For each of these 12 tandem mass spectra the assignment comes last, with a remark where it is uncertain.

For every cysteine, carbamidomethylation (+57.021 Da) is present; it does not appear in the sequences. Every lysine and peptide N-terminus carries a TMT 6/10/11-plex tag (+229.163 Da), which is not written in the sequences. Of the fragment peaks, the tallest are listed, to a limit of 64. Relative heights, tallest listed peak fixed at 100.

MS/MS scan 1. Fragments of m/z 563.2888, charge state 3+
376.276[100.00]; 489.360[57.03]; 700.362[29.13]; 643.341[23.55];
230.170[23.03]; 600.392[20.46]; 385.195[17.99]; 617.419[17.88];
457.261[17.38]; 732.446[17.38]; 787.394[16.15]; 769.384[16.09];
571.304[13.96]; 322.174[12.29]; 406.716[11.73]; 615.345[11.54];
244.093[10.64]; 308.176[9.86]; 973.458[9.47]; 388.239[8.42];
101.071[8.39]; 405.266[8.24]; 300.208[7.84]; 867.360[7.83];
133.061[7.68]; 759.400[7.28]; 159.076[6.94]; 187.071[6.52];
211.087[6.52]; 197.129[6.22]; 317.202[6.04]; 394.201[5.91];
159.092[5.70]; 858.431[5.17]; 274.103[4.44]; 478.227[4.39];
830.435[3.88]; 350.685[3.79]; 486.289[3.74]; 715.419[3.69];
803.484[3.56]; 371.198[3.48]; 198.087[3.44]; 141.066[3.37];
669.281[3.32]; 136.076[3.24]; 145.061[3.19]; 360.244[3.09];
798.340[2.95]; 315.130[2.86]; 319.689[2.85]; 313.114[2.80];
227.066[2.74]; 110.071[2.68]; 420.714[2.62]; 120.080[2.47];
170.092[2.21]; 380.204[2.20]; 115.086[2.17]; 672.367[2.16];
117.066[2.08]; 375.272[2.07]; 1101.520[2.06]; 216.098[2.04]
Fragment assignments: y1 = 376.276, y2 = 489.360, b5-H3PO4 = 700.362, b4-H3PO4 = 643.341, whole tag = 230.170, y3-NH3 = 600.392, y3 = 617.419, b3-H3PO4 = 457.261, y4 = 732.446, b6-H3PO4 = 787.394, internal DQ = 244.093, b8-H3PO4 = 973.458, b2 = 388.239, Imm-Q = 101.071, b6-H2O = 867.360, internal SA = 159.076, internal AD = 187.071, b1 = 317.202, Imm-W = 159.092, b7-H3PO4 = 858.431, internal SAD = 274.103, y4-NH3 = 715.419, y5 = 803.484, internal GSA-H2O = 198.087, internal SA-H2O = 141.066, internal GS = 145.061, a2 = 360.244, b5 = 798.340, internal ADQ = 315.130, internal GS-CO = 117.066, b9-H3PO4 = 1101.520, internal GSA = 216.098
Proposed sequence: SAS[+79.9663]WGSADQLK
Certainty: 99%
Also possible: n/a
Matched intensity: 69%; Cleavages seen: 8 of 10; Protein: Glucocorticoid-induced transcript 1 protein (Glcci1, A0A0G2JU60)

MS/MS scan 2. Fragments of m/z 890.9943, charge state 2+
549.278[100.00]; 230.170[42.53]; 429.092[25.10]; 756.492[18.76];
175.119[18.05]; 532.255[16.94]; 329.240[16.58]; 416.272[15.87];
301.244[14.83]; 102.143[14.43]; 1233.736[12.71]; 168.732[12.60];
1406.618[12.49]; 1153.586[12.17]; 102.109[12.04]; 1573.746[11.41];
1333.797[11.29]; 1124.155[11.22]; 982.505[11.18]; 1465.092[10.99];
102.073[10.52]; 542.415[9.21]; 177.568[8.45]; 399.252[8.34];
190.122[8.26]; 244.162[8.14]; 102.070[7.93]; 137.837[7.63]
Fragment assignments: y4 = 549.278, whole tag = 230.170, b5 = 756.492, y1 = 175.119, y4-NH3 = 532.255, b1 = 329.240, b2 = 416.272, a1 = 301.244, y9 = 1153.586
Proposed sequence: VSVIQLFTDPNYR
Certainty: 99%
Also possible: n/a
Matched intensity: 54%; Cleavages seen: 6 of 12

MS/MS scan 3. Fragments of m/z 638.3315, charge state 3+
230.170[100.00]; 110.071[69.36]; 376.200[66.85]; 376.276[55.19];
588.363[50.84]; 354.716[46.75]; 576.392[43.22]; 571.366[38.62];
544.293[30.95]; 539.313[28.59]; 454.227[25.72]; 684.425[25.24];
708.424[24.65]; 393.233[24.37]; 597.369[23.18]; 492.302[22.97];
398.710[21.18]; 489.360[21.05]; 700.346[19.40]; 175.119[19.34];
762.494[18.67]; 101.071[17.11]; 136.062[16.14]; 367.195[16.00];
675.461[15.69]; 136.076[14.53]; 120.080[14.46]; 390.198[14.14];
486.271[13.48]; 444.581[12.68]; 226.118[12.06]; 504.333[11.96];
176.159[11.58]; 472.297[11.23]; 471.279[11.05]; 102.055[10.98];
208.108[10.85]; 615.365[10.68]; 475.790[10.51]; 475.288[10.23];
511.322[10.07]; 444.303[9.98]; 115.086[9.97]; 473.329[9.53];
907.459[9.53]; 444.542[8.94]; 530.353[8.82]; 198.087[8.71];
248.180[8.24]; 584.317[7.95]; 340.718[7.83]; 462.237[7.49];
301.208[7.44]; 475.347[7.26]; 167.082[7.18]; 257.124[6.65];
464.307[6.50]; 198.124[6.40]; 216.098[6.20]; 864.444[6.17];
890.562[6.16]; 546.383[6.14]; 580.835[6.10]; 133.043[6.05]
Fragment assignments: whole tag = 230.170, y1 = 376.276, y3 = 576.392, b3 = 544.293, y2 = 489.360, b5-H3PO4 = 700.346, y5 = 762.494, Imm-Q = 101.071, y4 = 675.461, b1 = 301.208
Proposed sequence: AQDSS[+79.9663]PQQSVSLK
Certainty: 75%
Also possible: AQDS[+79.9663]SPQQSVSLK (25%)
The peaks do not settle the modification site.

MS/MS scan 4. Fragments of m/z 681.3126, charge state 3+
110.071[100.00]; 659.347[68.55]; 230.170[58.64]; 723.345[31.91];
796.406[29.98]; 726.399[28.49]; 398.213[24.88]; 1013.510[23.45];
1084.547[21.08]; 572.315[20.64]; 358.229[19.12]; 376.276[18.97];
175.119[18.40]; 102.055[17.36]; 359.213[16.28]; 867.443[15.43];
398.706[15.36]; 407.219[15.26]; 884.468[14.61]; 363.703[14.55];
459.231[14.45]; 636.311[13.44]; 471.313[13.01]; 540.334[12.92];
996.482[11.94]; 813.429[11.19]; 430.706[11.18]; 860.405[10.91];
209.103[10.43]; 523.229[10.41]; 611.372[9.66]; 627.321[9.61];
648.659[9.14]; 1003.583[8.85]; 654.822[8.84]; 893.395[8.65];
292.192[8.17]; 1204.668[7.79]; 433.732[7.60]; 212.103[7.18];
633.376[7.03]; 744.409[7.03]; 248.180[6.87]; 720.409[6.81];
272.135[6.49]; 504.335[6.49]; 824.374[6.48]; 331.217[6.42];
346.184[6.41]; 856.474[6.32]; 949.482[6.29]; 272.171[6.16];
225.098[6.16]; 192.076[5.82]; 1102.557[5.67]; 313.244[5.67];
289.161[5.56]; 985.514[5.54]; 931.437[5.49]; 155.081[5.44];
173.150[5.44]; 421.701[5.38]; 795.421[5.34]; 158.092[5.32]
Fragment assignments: Imm-H = 110.071, y6-CH4SO = 659.347, whole tag = 230.170, y6 = 723.345, y7-CH4SO = 796.406, b5-H3PO4 = 726.399, b8-H3PO4 = 1013.510, b9-H3PO4 = 1084.547, y5-CH4SO = 572.315, b1 = 358.229, y1 = 175.119, Imm-E = 102.055, y8-CH4SO = 867.443, y7-CH4SO(2+) = 398.706, b7-H3PO4 = 884.468, y4-CH4SO = 459.231, y5 = 636.311, b2 = 471.313, b3-H3PO4 = 540.334, y9-CH4SO = 996.482, b6-H3PO4 = 813.429, y7(2+) = 430.706, y7 = 860.405, internal AH = 209.103, y4 = 523.229, b4-H3PO4 = 611.372, b11-H3PO4(2+) = 654.822, b6-H2O = 893.395, y2-NH3 = 272.135, b5 = 824.374, internal HS = 225.098, y2 = 289.161, y8 = 931.437, y7-H2O(2+) = 421.701, y1-NH3 = 158.092
Proposed sequence: QLS[+79.9663]ADSAEAHSLSM[+15.9949]NR
Certainty: 99%
Also possible: n/a
Matched intensity: 73%; Cleavages seen: 10 of 15

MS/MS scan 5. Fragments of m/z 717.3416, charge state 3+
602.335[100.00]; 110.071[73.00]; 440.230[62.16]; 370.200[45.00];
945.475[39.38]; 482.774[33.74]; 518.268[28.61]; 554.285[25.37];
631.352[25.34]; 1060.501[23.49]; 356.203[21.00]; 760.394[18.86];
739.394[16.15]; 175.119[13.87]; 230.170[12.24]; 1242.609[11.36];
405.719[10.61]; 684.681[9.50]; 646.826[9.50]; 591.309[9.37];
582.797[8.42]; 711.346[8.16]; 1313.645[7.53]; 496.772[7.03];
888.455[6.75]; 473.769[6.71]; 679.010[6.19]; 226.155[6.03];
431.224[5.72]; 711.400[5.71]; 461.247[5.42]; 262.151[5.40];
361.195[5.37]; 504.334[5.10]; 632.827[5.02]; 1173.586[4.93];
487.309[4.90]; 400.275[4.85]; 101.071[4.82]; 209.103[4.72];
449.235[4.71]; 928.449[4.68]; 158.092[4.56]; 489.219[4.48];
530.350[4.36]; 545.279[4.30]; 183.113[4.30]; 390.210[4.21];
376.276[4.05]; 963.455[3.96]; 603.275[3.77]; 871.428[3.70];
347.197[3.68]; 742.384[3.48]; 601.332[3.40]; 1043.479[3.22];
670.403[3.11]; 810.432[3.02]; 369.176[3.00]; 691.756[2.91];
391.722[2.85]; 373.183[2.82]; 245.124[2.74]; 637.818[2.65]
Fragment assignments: b4 = 602.335, Imm-H = 110.071, b7-H3PO4(2+) = 440.230, b5(2+) = 370.200, y9 = 945.475, y5 = 518.268, b9-H3PO4(2+) = 554.285, y6 = 631.352, y10 = 1060.501, y7 = 760.394, b5 = 739.394, y1 = 175.119, whole tag = 230.170, y12-H3PO4 = 1242.609, b6(2+) = 405.719, parent-H3PO4(3+) = 684.681, b11-H3PO4(2+) = 646.826, b10-H3PO4(2+) = 582.797, y13-H3PO4 = 1313.645, b8-H3PO4(2+) = 496.772, y8 = 888.455, a5 = 711.400, y4 = 461.247, y2 = 262.151, b5-H2O(2+) = 361.195, y11 = 1173.586, b3 = 487.309, b2 = 400.275, Imm-Q = 101.071, internal HA = 209.103, y9-NH3 = 928.449, y1-NH3 = 158.092, b7(2+) = 489.219, y3 = 390.210, b9(2+) = 603.275, y8-NH3 = 871.428, y7-H2O = 742.384, y10-NH3 = 1043.479, b6 = 810.432, y3-NH3 = 373.183, y2-NH3 = 245.124
Proposed sequence: GLSDHAS[+79.9663]LDGQELGAQSR
Certainty: 99%
Also possible: n/a
Matched intensity: 81%; Cleavages seen: 16 of 17; Protein: SH3 domain-binding protein 5 (Sh3bp5l, A0A8I6B595)

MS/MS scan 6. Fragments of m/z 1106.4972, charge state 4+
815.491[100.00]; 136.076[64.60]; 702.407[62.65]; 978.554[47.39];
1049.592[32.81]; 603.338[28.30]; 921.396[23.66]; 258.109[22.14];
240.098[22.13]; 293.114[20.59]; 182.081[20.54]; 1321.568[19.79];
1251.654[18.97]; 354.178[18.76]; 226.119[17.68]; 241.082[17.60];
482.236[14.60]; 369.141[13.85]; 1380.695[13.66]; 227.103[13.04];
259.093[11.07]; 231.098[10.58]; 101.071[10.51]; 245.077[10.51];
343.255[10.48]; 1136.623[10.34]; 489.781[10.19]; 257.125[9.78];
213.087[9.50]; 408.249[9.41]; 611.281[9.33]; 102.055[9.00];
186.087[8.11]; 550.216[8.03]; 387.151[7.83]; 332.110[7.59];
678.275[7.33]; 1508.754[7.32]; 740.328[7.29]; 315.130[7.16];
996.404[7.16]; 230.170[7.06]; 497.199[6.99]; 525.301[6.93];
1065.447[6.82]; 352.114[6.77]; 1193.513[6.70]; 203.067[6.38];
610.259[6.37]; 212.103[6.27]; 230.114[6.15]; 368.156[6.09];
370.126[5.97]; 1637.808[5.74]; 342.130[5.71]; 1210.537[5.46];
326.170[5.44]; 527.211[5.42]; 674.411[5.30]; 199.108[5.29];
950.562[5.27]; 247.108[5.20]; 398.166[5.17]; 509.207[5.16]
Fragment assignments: b5 = 815.491, Imm-Y = 136.076, b4 = 702.407, b6 = 978.554, b7 = 1049.592, b3 = 603.338, y7 = 921.396, internal EQ = 258.109, internal EQ-H2O = 240.098, y2-H2O = 293.114, y1 = 182.081, b9 = 1251.654, internal QQP = 354.178, internal QP = 226.119, internal EE-H2O = 241.082, internal QQPQ = 482.236, internal EQE-H2O = 369.141, b10 = 1380.695, internal EP = 227.103, internal EE = 259.093, internal TE = 231.098, Imm-Q = 101.071, internal DE = 245.077, b1 = 343.255, b8 = 1136.623, internal QQ = 257.125, internal TE-H2O = 213.087, internal PQQQE = 611.281, Imm-E = 102.055, internal GQ = 186.087, y4-H2O = 550.216, internal EQE = 387.151, internal SDE = 332.110, y5-H2O = 678.275, b11 = 1508.754, internal QEG = 315.130, whole tag = 230.170, internal SD = 203.067, internal QT-H2O = 212.103, internal QT = 230.114, b12 = 1637.808, internal PEV = 326.170, a4 = 674.411, internal EP-CO = 199.108, a6 = 950.562, internal HDQQ = 509.207
Proposed sequence: LMEVLYASDEQEGQTEEPEVEEQTHDQQPQQQEEY
Certainty: 90%
Also possible: n/a
Matched intensity: 85%; Cleavages seen: 13 of 34

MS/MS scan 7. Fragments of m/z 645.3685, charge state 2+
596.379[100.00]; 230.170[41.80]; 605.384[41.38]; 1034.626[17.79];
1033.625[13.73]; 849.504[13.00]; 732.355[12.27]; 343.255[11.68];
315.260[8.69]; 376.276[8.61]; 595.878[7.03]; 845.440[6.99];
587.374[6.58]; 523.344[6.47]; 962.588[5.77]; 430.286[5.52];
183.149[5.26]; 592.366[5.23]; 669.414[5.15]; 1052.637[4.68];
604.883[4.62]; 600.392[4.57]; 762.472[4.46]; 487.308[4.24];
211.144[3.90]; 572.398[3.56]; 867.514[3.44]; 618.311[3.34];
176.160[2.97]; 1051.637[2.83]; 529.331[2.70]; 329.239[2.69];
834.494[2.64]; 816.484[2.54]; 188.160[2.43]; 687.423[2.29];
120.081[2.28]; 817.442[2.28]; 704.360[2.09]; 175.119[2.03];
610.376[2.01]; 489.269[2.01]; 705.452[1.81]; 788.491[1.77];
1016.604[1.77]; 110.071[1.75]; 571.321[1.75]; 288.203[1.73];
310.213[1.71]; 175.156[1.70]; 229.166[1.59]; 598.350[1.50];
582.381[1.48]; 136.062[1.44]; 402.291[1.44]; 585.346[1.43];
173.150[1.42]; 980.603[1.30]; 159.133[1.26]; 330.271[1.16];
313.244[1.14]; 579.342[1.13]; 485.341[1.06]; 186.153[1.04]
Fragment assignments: parent-H3PO4(2+) = 596.379, whole tag = 230.170, y6-H3PO4 = 849.504, b1 = 343.255, a1 = 315.260, y1 = 376.276, y2 = 523.344, b2 = 430.286, y3-H3PO4 = 592.366, b5-H3PO4 = 669.414, b4 = 600.392, y5-H3PO4 = 762.472, b3 = 487.308, a4 = 572.398, b6-H3PO4 = 816.484, Imm-F = 120.081, y4-H3PO4 = 705.452, b4-H2O = 582.381, a2 = 402.291
Proposed sequence: LSGLS[+79.9663]FK
Certainty: 99%
Also possible: n/a
Matched intensity: 55%; Cleavages seen: 6 of 6; Protein: MARCKS-related protein (Marcksl1, Q9EPH2)

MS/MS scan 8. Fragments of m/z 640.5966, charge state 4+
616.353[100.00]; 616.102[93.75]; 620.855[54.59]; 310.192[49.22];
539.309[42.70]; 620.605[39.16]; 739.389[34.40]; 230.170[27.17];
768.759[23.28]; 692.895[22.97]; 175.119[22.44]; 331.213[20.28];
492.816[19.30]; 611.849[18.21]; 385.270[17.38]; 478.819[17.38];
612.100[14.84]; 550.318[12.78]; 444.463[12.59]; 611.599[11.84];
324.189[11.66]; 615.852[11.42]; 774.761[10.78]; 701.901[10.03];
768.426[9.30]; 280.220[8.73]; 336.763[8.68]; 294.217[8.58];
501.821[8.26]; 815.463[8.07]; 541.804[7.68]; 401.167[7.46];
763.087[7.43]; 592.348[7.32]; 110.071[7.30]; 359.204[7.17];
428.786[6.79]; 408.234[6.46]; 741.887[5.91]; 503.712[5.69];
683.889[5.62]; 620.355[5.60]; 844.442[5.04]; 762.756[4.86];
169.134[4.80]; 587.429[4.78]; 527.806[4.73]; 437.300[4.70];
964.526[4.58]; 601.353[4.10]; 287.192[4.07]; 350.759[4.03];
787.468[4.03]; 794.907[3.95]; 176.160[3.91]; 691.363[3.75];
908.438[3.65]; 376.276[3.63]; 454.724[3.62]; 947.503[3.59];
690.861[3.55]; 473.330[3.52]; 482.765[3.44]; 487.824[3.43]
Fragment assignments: parent-H3PO4(4+) M+1 = 616.353, parent-H3PO4(4+) = 616.102, y7(2+) = 539.309, y11(2+) = 739.389, whole tag = 230.170, b9-H3PO4(2+) = 692.895, y1 = 175.119, y3(2+) = 331.213, b5-H3PO4(2+) = 492.816, b3-H3PO4(2+) = 385.270, b1(2+) = 294.217, b5(2+) = 541.804, internal PSTD = 401.167, b4-H3PO4(2+) = 428.786, b9(2+) = 741.887, b1 = 587.429, y6 = 964.526, b2(2+) = 350.759, y12-NH3(2+) = 794.907, y10(2+) M+1 = 691.363, y6-NH3 = 947.503, y10(2+) = 690.861, y6(2+) = 482.765
Proposed sequence: KLS[+79.9663]SQPSTDISTDKER
Certainty: 90%
Also possible: KLSS[+79.9663]QPSTDISTDKER (5%)
The peaks do not settle the modification site.
Matched intensity: 51%; Cleavages seen: 8 of 15

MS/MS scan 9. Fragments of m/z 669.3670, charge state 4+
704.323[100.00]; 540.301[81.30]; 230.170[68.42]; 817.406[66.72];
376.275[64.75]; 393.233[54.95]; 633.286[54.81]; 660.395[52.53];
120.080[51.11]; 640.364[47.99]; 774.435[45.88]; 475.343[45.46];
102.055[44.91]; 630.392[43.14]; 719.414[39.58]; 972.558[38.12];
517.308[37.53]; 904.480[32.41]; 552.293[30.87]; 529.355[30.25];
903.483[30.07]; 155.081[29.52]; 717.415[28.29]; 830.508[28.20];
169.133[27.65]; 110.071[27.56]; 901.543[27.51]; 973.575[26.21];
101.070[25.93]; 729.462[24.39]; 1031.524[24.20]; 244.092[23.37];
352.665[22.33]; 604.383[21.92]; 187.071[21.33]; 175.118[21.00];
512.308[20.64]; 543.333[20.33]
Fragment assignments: b5 = 704.323, whole tag = 230.170, b6 = 817.406, y1 = 376.275, b4 = 633.286, y2 = 475.343, Imm-E = 102.055, y4 = 719.414, y7 = 972.558, y3 = 604.383
Proposed sequence: GGCEAIVDTGTSLLVGPVDEVK
Certainty: 90%
Also possible: n/a
Matched intensity: 37%; Cleavages seen: 8 of 21; Protein: Cathepsin D (Ctsd, P24268)

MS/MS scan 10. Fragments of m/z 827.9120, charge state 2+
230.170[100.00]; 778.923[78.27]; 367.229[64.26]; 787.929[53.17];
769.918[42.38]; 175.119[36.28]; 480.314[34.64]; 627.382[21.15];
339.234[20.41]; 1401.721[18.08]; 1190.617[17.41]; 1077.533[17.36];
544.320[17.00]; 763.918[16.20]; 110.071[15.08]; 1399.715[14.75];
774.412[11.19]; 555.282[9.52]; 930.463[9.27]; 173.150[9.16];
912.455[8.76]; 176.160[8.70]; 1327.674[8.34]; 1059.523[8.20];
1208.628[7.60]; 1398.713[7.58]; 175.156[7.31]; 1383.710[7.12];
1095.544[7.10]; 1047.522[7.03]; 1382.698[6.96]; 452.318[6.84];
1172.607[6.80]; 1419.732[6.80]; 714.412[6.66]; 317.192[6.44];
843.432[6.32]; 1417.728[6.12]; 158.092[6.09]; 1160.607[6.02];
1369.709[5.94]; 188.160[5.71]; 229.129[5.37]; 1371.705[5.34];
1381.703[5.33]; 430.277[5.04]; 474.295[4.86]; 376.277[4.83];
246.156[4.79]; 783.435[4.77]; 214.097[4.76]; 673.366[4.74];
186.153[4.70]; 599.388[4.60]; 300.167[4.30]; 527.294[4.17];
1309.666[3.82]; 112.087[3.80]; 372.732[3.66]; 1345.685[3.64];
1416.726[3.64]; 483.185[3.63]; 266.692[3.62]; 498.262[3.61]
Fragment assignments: whole tag = 230.170, parent-H3PO4(2+) = 778.923, b1 = 367.229, y1 = 175.119, b2 = 480.314, b3 = 627.382, a1 = 339.234, y11-H3PO4 = 1190.617, y10-H3PO4 = 1077.533, y5 = 544.320, Imm-H = 110.071, y7 = 774.412, y9-H3PO4 = 930.463, a2 = 452.318, b4 = 714.412, y3 = 317.192, y8-H3PO4 = 843.432, y1-NH3 = 158.092, y2-NH3 = 229.129, y4 = 430.277, y2 = 246.156, b5-H3PO4 = 783.435, y6 = 673.366, a3 = 599.388, y3-NH3 = 300.167, y5-NH3 = 527.294, Imm-R-NH3 = 112.087
Proposed sequence: HLFSS[+79.9663]TENLAAR
Certainty: 98%
Also possible: n/a
Matched intensity: 60%; Cleavages seen: 11 of 11; Protein: Rab11 family-interacting protein 1 (Rab11fip1, Q3B7T9)

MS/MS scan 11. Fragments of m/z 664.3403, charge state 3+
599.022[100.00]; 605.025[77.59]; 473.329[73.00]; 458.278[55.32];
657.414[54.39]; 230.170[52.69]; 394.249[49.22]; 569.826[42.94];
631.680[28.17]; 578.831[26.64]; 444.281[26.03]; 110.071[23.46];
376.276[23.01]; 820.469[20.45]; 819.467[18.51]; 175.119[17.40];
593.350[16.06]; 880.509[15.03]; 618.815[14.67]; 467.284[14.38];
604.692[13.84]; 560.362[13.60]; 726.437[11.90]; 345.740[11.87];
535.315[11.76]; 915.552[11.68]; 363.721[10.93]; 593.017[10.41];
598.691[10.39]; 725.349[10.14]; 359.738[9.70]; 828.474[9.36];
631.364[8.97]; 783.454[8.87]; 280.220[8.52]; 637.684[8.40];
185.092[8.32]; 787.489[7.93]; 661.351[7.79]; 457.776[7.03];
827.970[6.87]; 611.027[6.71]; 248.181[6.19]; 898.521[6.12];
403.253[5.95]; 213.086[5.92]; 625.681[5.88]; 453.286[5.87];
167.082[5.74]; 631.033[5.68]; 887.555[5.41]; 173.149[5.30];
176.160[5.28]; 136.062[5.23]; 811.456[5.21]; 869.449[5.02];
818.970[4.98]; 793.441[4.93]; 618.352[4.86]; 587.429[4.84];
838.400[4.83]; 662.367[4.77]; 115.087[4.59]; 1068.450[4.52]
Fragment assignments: y2 = 473.329, b4-H3PO4(2+) = 458.278, y4 = 657.414, whole tag = 230.170, b3-H3PO4(2+) = 394.249, parent-H3PO4(3+) = 631.680, y1 = 376.276, y7-H3PO4 = 880.509, b7-H3PO4(2+) = 618.815, y3 = 560.362, y5-H3PO4 = 726.437, b6-H3PO4(2+) = 535.315, b4-H3PO4 = 915.552, y5-H3PO4(2+) = 363.721, b2(2+) = 359.738, y6-H3PO4 = 783.454, b3-H3PO4 = 787.489, b1 = 587.429
Proposed sequence: KMS[+79.9663]QPGS[+79.9663]PSPK
Certainty: 99%
Also possible: n/a
Matched intensity: 42%; Cleavages seen: 6 of 10; Protein: Chromodomain-helicase-DNA-binding protein 4 (Chd4, E9PU01)

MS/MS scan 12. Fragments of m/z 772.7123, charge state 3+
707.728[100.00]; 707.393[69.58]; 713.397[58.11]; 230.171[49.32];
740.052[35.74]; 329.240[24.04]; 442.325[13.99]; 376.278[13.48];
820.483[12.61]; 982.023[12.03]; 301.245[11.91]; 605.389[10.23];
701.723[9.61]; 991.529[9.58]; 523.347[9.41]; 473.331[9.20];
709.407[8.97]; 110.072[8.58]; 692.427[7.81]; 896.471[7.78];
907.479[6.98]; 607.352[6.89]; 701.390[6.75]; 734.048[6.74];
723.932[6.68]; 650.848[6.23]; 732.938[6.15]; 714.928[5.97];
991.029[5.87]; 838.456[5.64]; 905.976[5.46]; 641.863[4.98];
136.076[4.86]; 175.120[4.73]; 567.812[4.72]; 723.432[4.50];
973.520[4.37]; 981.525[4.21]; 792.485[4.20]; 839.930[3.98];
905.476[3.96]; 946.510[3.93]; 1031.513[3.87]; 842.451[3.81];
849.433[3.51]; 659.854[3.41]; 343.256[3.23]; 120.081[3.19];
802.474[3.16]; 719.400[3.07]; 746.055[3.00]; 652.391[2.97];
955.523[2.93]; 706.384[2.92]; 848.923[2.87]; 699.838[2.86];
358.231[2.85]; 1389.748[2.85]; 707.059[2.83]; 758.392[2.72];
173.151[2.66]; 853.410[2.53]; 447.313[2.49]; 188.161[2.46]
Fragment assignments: whole tag = 230.171, parent-H3PO4(3+) = 740.052, b1 = 329.240, b2 = 442.325, y1 = 376.278, b5 = 820.483, a1 = 301.245, b3 = 605.389, y2 = 523.347, y4 = 709.407, b4 = 692.427, y6-H3PO4 = 907.479, b9-H3PO4(2+) = 607.352, y5 = 838.456, Imm-Y = 136.076, y8-H3PO4(2+) = 567.812, a5 = 792.485, Imm-F = 120.081, b5-H2O = 802.474, y3 = 652.391, y10-H3PO4(2+) = 699.838
Proposed sequence: VIYSQPS[+79.9663]ARS[+79.9663]EGEFK
Certainty: 99%
Also possible: n/a
Matched intensity: 36%; Cleavages seen: 10 of 14

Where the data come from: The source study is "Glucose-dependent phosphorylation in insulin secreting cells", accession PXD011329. This one is from Rattus norvegicus. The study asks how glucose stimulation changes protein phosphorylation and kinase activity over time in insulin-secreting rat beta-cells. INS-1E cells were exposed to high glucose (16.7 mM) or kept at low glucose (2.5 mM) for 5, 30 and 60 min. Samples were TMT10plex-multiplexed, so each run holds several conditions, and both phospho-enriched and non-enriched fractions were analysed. Digestion enzyme: trypsin. The mass spectrometer used for acquisition was LTQ Orbitrap Elite.